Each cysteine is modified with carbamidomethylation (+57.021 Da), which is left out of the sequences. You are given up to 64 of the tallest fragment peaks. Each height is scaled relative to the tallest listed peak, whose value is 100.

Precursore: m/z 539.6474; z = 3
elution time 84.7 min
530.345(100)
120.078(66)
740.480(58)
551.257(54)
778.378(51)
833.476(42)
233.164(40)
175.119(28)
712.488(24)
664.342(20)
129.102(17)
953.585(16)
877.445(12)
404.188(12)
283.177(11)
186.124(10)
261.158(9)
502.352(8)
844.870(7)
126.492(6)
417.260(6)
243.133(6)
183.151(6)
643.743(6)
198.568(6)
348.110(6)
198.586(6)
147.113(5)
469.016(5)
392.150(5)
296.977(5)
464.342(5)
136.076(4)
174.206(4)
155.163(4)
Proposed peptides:
- RLFLPIVNLFNDR (secure, 99%)
Mods: none | Elemental formula: C76H121N21O18 | Monoisotopic mass: 1615.9198 Da | Mass error: +0.3 ppm | Bond coverage: 8 of 12 | From protein: Nudix hydrolase domain-containing protein (SMACR_00549, A0A8S8ZXD2) | Location: 138-150 | Organism: Sordaria macrospora | Observed mass: 1615.920 Da
Fragment matches: 120.078 -> imm(F) | 175.119 -> y1 | 233.164 -> internal-LF-CO | 261.158 -> internal-LF | 404.188 -> y3 | 417.260 -> b3 | 502.352 -> a4 | 530.345 -> b4 | 551.257 -> y4 | 664.342 -> y5 | 712.488 -> a6 | 740.480 -> b6 | 778.378 -> y6 | 877.445 -> y7 | 953.585 -> b8

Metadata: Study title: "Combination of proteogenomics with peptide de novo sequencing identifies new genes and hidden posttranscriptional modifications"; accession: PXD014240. Source organism: Sordaria macrospora. The sample: strain: R19027 (wild type); genotype: wild type; genome: PRJNA391581; material: mycelium; time: 7 days; medium: BMM liquid medium; method: trypsin digestion, pH 8. Digested with trypsin.